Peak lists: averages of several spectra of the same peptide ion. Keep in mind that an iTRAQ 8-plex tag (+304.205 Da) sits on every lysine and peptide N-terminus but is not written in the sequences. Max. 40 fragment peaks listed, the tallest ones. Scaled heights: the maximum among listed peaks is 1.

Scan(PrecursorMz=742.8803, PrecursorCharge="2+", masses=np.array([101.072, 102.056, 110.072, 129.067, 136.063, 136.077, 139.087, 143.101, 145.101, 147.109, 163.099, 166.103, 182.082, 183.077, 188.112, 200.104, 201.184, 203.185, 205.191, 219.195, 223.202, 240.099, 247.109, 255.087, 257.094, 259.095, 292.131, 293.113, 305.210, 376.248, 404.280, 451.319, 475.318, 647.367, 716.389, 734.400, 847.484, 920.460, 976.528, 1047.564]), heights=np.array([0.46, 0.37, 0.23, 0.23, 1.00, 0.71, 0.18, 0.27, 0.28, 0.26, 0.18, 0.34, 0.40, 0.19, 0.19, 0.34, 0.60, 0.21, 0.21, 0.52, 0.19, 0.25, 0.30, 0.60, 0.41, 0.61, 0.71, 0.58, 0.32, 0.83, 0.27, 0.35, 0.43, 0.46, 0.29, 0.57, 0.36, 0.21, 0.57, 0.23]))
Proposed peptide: AVGDSLEAQQY (prob. 99%)
Chemical formula: C57[13C]7H101N16[15N]O23 | Monoisotopic mass: 1483.7461 Da | Explained intensity: 46% | Species: Escherichia coli | Stretches of unproven order: G3-D4
Identified fragments: 101.072 -> imm Q; 102.056 -> imm E; 136.077 -> imm Y; 182.082 -> y1+; 292.131 -> y2-H2O+; 293.113 -> y2-NH3+; 305.210 -> tag ion; 376.248 -> b1+; 475.318 -> b2+; 647.367 -> b4+; 716.389 -> b5-H2O+; 734.400 -> b5+; 847.484 -> b6+; 976.528 -> b7+; 1047.564 -> b8+

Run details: Species of origin: Escherichia coli. The experiment used HCD for fragmentation.